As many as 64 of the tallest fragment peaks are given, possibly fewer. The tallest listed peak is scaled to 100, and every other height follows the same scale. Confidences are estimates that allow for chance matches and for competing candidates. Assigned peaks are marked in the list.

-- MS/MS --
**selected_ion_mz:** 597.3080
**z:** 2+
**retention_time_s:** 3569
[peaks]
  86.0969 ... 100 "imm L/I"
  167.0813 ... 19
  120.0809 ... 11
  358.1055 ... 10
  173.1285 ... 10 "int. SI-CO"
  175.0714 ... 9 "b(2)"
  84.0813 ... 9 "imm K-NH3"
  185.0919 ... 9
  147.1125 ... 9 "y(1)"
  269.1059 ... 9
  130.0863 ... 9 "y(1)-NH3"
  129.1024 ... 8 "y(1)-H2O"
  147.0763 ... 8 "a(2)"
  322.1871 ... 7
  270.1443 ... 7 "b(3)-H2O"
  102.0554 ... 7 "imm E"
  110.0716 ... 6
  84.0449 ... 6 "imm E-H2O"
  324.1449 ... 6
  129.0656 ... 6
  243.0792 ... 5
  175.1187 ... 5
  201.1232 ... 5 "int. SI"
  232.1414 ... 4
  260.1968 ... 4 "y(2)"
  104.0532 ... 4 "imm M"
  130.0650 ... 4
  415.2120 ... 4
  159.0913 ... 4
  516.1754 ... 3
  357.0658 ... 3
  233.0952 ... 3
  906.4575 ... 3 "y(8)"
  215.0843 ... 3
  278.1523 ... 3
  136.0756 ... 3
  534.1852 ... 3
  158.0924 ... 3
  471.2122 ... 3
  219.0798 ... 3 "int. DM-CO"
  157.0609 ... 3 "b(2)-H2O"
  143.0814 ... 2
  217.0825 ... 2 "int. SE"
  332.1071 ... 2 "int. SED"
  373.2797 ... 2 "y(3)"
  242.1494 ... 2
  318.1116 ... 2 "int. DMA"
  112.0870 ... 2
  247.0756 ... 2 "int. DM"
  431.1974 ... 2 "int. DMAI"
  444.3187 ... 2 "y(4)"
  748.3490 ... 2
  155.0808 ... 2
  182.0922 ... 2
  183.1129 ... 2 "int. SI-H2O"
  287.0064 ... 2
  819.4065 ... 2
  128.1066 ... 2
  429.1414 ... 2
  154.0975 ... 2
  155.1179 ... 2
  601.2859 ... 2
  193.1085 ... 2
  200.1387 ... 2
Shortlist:
1. SSISEDMAIIK (0.99)
Mods: none; Elemental formula: C50H88N12O19S; Theoretical neutral mass: 1192.6009 Da; Error: +0.4 ppm; Matched intensity: 57%; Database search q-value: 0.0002; Protein match: Pur operon repressor PurR (purR, A0A0B6AFF7); Residues: 38-48; Organism: Priestia megaterium; Measured neutral mass: 1192.601 Da; Stretches of unproven order: S4-M7

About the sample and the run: Material from Priestia megaterium NBRC 15308 = ATCC 14581 was analysed. Experimental condition: strain: NBRC 15308 (ATCC 14581). Digestion: trypsin. Source instrument: Q Exactive.